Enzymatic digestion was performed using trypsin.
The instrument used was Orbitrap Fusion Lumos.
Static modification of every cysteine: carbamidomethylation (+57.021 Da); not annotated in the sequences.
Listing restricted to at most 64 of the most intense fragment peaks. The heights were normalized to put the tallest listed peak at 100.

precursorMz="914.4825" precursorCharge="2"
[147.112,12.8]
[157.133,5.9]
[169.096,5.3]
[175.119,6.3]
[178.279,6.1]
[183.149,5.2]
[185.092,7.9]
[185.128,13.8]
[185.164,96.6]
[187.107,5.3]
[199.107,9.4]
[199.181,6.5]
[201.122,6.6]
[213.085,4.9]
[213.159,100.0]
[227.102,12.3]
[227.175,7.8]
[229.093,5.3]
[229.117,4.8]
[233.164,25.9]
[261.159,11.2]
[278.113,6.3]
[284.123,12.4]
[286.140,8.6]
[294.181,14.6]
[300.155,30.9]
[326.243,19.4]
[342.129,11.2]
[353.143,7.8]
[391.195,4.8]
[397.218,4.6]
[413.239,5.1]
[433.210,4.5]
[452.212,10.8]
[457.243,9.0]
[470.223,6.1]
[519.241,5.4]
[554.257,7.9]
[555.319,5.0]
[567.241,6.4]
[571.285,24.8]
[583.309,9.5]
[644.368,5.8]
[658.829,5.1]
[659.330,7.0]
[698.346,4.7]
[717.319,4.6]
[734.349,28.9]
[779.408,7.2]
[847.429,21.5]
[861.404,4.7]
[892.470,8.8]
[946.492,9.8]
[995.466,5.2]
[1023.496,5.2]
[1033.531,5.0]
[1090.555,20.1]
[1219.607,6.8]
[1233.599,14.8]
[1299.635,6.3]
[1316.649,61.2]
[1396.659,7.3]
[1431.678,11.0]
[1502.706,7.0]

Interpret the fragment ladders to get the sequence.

Converting the precursor at m/z 914.4825 (2+) to neutral mass gives 1826.950 Da.

y series read C-terminus first; origin at water plus a proton (19.018):
y1 147.112: +128.094 = K
y2 294.181: +147.069 = F
y3 457.243: +163.062 = Y
y4 571.285: +114.042 = N
y5 734.349: +163.064 = Y
y6 847.429: +113.080 = L/I
y7 946.492: +99.063 = V
y8 1033.531: +87.039 = S
y9 1090.555: +57.024 = G
y10 1219.607: +129.052 = E
y11 1316.649: +97.042 = P
y12 1431.678: +115.029 = D
y13 1502.706: +71.028 = A
Whole peptide (MH+) minus the last y ion: 325.25 = an unassigned stretch

b series from the N-terminal end, starting value H+ (1.007):
b2 213.159: +212.152 = a gap, perhaps L/I + V
b3 326.243: +113.084 = L/I

Reading, N- to C-terminus: [212.152]LADPEGSVLYNYFK (unresolved stretches are given as masses). Each L may be isoleucine.

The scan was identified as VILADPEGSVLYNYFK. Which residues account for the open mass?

212.152 Da is VI, whose residues add up to 212.152.
Whole peptide: calculated 1826.945 Da, measured 1826.950.

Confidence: very strong
Peak labels:
213.159  b2
185.164  a2
1316.649  y11
300.155  int. LAD
734.349  y5
571.285  y4
847.429  y6
1090.555  y9
326.243  b3
294.181  y2
185.128  int. LA
147.112  y1
284.123  int. ADP
227.102  int. PE
342.129  int. DPE
1431.678  y12
946.492  y7
583.309  int. PEGSVL
199.107  int. PE-CO
457.243  y3
554.257  y4-NH3
185.092  int. DP-CO
227.175  int. IL
659.330  y11++ 13C
1502.706  y13
1219.607  y10
199.181  int. IL-CO
278.113  int. YN
1299.635  y11-NH3
470.223  int. PEGSV
157.133  int. LA-CO
169.096  int. SV-H2O
187.107  int. SV
413.239  int. ILAD
658.829  y11++
1033.531  y8
213.085  int. DP
391.195  int. LYN
717.319  y5-NH3